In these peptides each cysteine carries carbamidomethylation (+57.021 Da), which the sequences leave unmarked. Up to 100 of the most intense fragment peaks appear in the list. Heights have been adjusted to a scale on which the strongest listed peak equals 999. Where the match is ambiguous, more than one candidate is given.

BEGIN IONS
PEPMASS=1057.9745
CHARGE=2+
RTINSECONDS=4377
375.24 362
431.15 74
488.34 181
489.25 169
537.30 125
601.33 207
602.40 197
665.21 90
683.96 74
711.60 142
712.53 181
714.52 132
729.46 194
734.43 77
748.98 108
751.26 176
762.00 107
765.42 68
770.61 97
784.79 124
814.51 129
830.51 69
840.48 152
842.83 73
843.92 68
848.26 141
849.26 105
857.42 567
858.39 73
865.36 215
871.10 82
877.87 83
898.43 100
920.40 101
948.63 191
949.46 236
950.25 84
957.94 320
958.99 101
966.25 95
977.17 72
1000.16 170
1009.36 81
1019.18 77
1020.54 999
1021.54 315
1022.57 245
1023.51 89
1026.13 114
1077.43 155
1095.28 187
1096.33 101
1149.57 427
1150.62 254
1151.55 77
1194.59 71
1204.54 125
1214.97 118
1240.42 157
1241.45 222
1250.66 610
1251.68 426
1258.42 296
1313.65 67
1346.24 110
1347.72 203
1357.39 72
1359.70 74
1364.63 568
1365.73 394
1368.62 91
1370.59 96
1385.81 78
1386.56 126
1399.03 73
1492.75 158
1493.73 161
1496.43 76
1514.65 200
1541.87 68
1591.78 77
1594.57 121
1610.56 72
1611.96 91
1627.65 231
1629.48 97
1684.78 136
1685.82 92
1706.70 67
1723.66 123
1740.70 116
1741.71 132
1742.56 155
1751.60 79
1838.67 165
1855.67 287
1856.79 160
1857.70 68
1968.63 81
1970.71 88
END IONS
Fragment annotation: 1020.54 -> y10; 1149.57 -> y11; 762.00 -> y14(2+); 871.10 -> y16(2+); 966.25 -> b8; 1095.28 -> b9; 1194.59 -> b10; 1855.67 -> b17; 949.46 -> b8-17; 1077.43 -> b9-18; 1723.66 -> b16-17; 1838.67 -> b17-17; 375.24 -> y3 or b3; 1740.70 -> b16 or y16; 1021.54 -> y10+i; 1096.33 -> b9+i; 1150.62 -> y11+i; 1856.79 -> b17+i
Suggested sequence: MENFAPEFQ[Deamidated]VGDGIGM[Oxidation]DLK
Estimated confidence: good, 90%
Other candidates: nothing close
Calculated monoisotopic mass: 2113.9336 Da
Bonds covered: 6 of 18
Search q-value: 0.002
Taxon: Homo sapiens
Measured neutral mass: 2113.934 Da
Residues whose order the peaks leave open: M1-N3, F4-A5, P6-F8, G11-D17, L18-K19

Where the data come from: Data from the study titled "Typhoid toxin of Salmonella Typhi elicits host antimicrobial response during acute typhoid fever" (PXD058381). The sample is from Homo sapiens. Recorded for this sample: material: blood plasma, immunodepleted of 14 abundant proteins. Protein cleavage by trypsin. Note that the data were acquired on LTQ Orbitrap Elite with CID fragmentation. Low-resolution MS/MS; allow 0.5 m/z on fragment masses.